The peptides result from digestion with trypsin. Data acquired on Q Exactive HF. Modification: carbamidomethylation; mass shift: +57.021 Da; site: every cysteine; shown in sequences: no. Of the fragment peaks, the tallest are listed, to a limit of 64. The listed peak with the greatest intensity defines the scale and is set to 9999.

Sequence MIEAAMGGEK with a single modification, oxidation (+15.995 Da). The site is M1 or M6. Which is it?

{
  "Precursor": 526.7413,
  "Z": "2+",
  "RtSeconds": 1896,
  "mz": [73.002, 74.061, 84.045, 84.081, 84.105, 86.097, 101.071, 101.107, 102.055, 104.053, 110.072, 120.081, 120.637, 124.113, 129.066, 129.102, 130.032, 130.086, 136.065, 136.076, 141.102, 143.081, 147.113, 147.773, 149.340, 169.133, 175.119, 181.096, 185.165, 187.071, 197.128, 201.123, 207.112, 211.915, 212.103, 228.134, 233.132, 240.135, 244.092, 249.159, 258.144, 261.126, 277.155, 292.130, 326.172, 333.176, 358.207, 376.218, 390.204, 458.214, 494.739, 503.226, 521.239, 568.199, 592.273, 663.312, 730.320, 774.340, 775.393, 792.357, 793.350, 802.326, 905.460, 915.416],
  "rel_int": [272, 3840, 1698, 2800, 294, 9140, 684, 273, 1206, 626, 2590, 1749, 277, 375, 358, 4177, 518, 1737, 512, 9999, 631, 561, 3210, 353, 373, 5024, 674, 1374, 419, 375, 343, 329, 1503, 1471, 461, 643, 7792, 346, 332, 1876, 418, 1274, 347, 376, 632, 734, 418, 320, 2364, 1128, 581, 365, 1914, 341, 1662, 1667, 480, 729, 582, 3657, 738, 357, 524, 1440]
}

Site = M1; peptide = M[+15.9949]IEAAMGGEK. Localization to M1 is in line with y_5+ at 521.239, y_7+ at 663.312 and y_8+ at 792.357; localization to M6 is not.

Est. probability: 99%
Assigned peaks:
| m/z | ion |
|---|---|
| 84.045 | imm E-H2O |
| 84.081 | imm K-NH3 |
| 86.097 | imm L/I |
| 101.107 | imm K |
| 102.055 | imm E |
| 104.053 | imm M |
| 129.102 | y_1-H2O+ |
| 130.086 | y_1-NH3+ |
| 143.081 | AA internal |
| 147.113 | y_1+ |
| 187.071 | GE internal |
| 197.128 | b_2-CH4SO+ |
| 233.132 | a_2+ |
| 244.092 | GGE internal |
| 258.144 | y_2-H2O+ |
| 261.126 | b_2+ |
| 326.172 | b_3-CH4SO+ |
| 333.176 | y_3+ |
| 494.739 | prec-CH4SO++ |
| 503.226 | y_5-H2O+ |
| 521.239 | y_5+ |
| 592.273 | y_6+ |
| 663.312 | y_7+ |
| 774.340 | y_8-H2O+ |
| 792.357 | y_8+ |
| 793.350 | y_8+ isotope |